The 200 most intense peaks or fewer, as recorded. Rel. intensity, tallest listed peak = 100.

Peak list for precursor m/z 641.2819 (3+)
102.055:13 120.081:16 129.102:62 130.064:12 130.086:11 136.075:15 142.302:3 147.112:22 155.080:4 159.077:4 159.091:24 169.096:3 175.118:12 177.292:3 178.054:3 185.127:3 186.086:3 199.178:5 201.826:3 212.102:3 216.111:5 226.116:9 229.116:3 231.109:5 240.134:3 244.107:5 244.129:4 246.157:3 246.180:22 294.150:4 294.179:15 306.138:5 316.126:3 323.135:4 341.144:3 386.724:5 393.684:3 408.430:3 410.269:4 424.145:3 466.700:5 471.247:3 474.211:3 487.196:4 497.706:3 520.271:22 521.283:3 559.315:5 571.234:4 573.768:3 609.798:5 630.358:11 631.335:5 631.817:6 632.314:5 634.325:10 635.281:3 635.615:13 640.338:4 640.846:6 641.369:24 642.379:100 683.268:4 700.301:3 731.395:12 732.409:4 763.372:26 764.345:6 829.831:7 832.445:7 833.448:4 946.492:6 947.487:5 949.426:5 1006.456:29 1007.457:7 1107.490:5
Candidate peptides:
1. DKNGGNNDTGWENPEFK (firm, 99%)
Chemical formula: C81H116N24O31
Calculated mass: 1920.8238 Da
From protein: Oligopeptide-binding protein OppA (oppA, P24141)
Residues the ladder does not order: D1-K2, N3-N7, P14-E15
Peak labels:
m/z 102.055: imm. E
m/z 120.081: imm. F
m/z 129.102: y1-H2O
m/z 130.086: y1-NH3
m/z 147.112: y1
m/z 159.091: imm. W
m/z 212.102: NP internal
m/z 216.111: GW-CO internal
m/z 226.116: b2-H2O
m/z 244.107: GW internal
m/z 244.129: b2
m/z 294.179: y2
m/z 316.126: WE internal
m/z 341.144: b3-NH3
m/z 466.700: y7-NH3(2+)
m/z 487.196: b10(2+)
m/z 520.271: y4
m/z 571.234: b11-H2O(2+)
m/z 634.325: y5
m/z 635.281: p-H2O(3+)
m/z 635.615: p-NH3(3+)
m/z 683.268: b7-NH3
m/z 700.301: b7
m/z 763.372: y6
m/z 949.426: y7
m/z 1006.456: y8
m/z 1007.457: y8 M+1
m/z 1107.490: y9

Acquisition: The analysed material came from Bacillus subtilis. Cell pellets lysed in urea/CTAB buffer, proteins embedded in photopolymerised polyacrylamide plugs, reduced, alkylated, in-gel trypsin digestion; nanoLC C18 (nanoACQUITY) coupled to Q Exactive Plus, positive mode, top-10 data-dependent HCD. Sample details: strain: NCIB3610. The protease here was trypsin.